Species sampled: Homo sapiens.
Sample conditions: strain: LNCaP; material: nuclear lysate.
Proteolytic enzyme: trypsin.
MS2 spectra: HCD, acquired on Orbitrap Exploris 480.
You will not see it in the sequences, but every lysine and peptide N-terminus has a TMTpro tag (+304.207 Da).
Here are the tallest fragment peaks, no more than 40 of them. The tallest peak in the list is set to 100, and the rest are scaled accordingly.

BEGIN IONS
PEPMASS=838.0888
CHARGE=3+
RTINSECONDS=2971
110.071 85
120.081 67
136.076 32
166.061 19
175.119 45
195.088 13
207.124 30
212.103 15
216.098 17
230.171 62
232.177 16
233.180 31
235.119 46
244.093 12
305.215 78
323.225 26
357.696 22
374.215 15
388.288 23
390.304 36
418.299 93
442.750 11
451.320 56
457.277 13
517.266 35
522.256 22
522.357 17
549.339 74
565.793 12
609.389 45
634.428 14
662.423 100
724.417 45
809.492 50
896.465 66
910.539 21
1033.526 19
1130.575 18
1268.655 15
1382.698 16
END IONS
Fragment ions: 110.071 immonium H | 120.081 immonium F | 195.088 int(HG) | 207.124 int(PH-CO) | 212.103 int(NP) | 216.098 int(TN) | 235.119 int(PH) | 244.093 int(NE) | 305.215 cleaved tag | 390.304 a1 | 418.299 b1 | 451.320 y1 | 517.266 y7 2+ | 522.357 y2 | 549.339 b2 | 565.793 y8 2+ | 609.389 y3 | 634.428 a3 | 662.423 b3 | 724.417 y4 | 809.492 b4 | 896.465 y6 | 910.539 b5 | 1033.526 y7 | 1130.575 y8 | 1268.655 b8 | 1382.698 b9
First choice: IMLFTNEDNPHGN(deam)DSAK (98%)
Error: -4.6 ppm
Explained intensity: 76%
Cleavages seen: 13 of 16
Protein: X-ray repair cross-complementing protein 6 (XRCC6, P12956)
Protein positions: 166-182
Taxon: Homo sapiens
Measured neutral mass: 2511.245 Da
Order taken from the database: N6-D8, G12-N13